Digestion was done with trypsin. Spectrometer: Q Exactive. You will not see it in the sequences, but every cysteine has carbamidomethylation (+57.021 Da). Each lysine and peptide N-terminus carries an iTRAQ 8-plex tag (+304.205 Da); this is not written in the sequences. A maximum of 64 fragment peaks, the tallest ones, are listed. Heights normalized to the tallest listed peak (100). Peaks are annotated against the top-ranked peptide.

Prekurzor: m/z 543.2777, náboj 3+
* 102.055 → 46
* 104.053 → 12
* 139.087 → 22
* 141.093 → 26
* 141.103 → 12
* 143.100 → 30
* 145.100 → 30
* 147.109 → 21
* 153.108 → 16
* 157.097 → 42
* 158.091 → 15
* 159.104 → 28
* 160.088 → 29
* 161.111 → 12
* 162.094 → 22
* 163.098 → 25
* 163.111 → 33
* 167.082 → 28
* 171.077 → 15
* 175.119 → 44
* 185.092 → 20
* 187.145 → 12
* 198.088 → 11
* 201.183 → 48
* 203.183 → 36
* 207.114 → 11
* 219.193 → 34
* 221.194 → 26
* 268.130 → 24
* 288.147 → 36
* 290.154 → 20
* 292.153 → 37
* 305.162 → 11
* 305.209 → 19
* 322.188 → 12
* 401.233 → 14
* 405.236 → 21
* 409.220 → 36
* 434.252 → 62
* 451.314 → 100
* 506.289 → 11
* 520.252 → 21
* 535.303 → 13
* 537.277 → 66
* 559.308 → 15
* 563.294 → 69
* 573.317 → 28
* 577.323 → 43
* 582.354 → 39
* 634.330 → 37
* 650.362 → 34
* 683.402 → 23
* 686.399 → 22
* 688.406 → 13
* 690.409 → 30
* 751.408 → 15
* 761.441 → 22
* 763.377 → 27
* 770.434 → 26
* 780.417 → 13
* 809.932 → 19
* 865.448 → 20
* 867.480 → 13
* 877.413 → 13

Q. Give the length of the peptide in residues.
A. Peptide length = 11 residues.

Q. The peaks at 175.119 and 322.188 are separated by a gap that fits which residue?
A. Taking the difference yields 147.069, in agreement with phenylalanine (F), residue mass 147.068.

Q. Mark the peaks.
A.
mz,ion
102.055,immonium E
158.091,y1-NH3
175.119,y1
305.162,y2-NH3
305.209,cleaved tag
322.188,y2
409.220,y3
434.252,b1
520.252,y4-NH3
535.303,a2
537.277,y4
563.294,b2
634.330,b3
650.362,y5
751.408,y6
763.377,b4
865.448,y7
877.413,b5

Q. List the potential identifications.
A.
1. EEAENTLQSFR	0.99

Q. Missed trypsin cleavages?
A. No.